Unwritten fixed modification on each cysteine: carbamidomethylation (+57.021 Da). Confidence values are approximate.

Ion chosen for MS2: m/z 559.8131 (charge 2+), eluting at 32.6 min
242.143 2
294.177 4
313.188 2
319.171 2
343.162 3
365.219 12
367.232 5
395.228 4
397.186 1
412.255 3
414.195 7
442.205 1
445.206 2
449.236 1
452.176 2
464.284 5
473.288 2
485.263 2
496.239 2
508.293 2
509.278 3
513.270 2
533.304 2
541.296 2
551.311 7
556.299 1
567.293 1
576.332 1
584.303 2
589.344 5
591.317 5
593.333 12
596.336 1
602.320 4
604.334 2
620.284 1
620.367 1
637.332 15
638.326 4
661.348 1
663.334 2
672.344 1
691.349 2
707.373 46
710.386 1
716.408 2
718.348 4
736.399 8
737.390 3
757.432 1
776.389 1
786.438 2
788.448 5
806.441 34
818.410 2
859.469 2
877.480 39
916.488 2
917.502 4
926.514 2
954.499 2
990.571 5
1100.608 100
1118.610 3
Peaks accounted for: 294.177 y2 | 365.219 y3 | 464.284 y4 | 593.333 y5 | 707.373 y6 | 806.441 y7 | 877.480 y8 | 990.571 y9 | 313.188 b3 | 412.255 b4 | 859.469 y8-H2O | 395.228 b4-NH3 | 508.293 b5-H2O | 509.278 b5-NH3 | 637.332 b6-H2O | 736.399 b7-H2O | 737.390 b7-NH3 | 954.499 b9-H2O | 343.162 internal VNE
Match: QLAVNEVAFK
How sure: 0.99
Modifications: none | Formula: C51H83N13O15 | Intensity explained: 49% | Backbone bonds with an ion: 8 of 9 | Protein match: Transcriptional regulator, AraC family (Fjoh_1732, A5FJ56) | Observed mass: 1117.612 Da

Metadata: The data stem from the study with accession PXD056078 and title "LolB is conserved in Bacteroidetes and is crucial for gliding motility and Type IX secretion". Organism of origin: Flavobacterium johnsoniae. The proteins underwent trypsin digestion. The experiment used timsTOF Pro as its mass spectrometer.